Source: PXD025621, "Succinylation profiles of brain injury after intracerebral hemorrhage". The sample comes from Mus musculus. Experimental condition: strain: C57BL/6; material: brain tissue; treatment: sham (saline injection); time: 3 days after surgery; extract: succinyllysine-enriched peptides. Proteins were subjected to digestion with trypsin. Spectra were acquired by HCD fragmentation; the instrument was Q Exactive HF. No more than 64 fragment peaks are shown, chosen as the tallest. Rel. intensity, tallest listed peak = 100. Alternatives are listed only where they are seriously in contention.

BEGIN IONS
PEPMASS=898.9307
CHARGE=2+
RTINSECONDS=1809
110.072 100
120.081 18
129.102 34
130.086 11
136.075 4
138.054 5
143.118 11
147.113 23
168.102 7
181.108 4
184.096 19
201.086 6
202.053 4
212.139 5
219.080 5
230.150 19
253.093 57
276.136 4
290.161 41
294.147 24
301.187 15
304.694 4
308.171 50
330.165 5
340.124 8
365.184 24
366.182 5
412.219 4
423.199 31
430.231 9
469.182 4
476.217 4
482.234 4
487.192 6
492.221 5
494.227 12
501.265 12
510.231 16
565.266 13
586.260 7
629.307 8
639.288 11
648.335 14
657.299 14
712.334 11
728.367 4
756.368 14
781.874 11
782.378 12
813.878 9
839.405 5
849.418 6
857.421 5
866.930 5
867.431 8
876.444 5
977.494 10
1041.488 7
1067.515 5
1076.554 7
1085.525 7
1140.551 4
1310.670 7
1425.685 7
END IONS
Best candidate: GIHDSFVTK[+100.0160]FAEAM[+15.9949]K
Confidence: 99%
Modifications: succinylation on K9 and oxidation on M14
Precursor error: +1.0 ppm
Matched intensity: 91%
Bond coverage: 13 of 14
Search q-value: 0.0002
Protein: Succinate-semialdehyde dehydrogenase, mitochondrial (Aldh5a1, Q8BWF0)
Measured neutral mass: 1795.847 Da
Order not shown by the fragments: G1-I2
Fragment assignments: {"Imm-H": 110.072, "Imm-F": 120.081, "y1-H2O": 129.102, "y1-NH3": 130.086, "a2": 143.118, "y1": 147.113, "internal AE": 201.086, "internal AM[+15.9949]": 219.080, "y2-CH4SO": 230.150, "internal HD": 253.093, "y2-H2O": 276.136, "b3-H2O": 290.161, "y2": 294.147, "y3-CH4SO": 301.187, "b3": 308.171, "internal TK[+100.0160]": 330.165, "internal HDS": 340.124, "y3": 365.184, "b4": 423.199, "y4-CH4SO": 430.231, "y4-H2O": 476.217, "a5": 482.234, "internal HDSF": 487.192, "b5-H2O": 492.221, "y4": 494.227, "y5-CH4SO": 501.265, "b5": 510.231, "y5": 565.266, "a6": 629.307, "b6-H2O": 639.288, "y6-CH4SO": 648.335, "b6": 657.299, "y6": 712.334, "a7": 728.367, "b7": 756.368, "y13-CH4SO^2+": 781.874, "y13-CH4SO^2+ 13C": 782.378, "y13^2+": 813.878, "b8-H2O": 839.405, "b8": 857.421, "prec-CH4SO^2+": 866.930, "prec-CH4SO^2+ 13C": 867.431, "y7-CH4SO": 876.444, "y8-CH4SO": 977.494, "y8": 1041.488, "b9-H2O": 1067.515, "y9-CH4SO": 1076.554, "b9": 1085.525, "y9": 1140.551, "y11-CH4SO": 1310.670, "y12-CH4SO": 1425.685}